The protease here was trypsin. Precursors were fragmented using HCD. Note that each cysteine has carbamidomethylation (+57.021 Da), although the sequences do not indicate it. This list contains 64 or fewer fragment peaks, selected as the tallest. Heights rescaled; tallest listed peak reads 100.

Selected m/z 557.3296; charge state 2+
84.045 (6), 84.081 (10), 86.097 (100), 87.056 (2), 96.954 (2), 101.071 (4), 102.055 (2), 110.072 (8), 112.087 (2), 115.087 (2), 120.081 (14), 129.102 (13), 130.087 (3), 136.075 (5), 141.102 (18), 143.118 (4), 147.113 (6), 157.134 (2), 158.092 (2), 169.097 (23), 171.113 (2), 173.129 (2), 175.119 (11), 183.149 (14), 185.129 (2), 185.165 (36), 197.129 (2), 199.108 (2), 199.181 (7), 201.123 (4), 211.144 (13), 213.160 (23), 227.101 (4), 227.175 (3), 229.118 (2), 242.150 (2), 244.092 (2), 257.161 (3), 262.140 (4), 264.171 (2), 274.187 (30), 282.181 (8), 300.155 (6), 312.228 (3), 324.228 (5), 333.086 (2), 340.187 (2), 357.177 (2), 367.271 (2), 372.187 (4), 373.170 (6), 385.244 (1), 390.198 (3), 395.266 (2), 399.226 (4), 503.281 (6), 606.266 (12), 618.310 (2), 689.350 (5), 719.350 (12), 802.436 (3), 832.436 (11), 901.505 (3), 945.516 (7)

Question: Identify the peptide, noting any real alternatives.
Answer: IVVIADIQDK
P(correct): 99%

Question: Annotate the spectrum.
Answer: 84.05 -> imm Q-NH3; 84.08 -> imm K-NH3; 86.10 -> imm L/I; 101.07 -> imm Q; 129.10 -> y1-H2O; 130.09 -> y1-NH3; 147.11 -> y1; 157.13 -> int(IA-CO); 185.13 -> int(IA); 185.17 -> a2; 201.12 -> int(DI-CO); 213.16 -> b2; 229.12 -> int(DI); 242.15 -> int(IQ); 244.09 -> int(QD); 262.14 -> y2; 300.16 -> int(IAD); 312.23 -> b3; 357.18 -> int(DIQ); 372.19 -> y3-H2O; 373.17 -> y3-NH3; 390.20 -> y3; 399.23 -> int(VIAD); 503.28 -> y4; 618.31 -> y5; 689.35 -> y6; 802.44 -> y7; 901.51 -> y8
Another precursor seems to contribute: APLLIGCDVR, charge 2, m/z 557.31; its peaks: 169.10 -> b2; 175.12 -> y1; 274.19 -> y2; 282.18 -> b3; 395.27 -> b4; 606.27 -> y5; 719.35 -> y6; 832.44 -> y7; 945.52 -> y8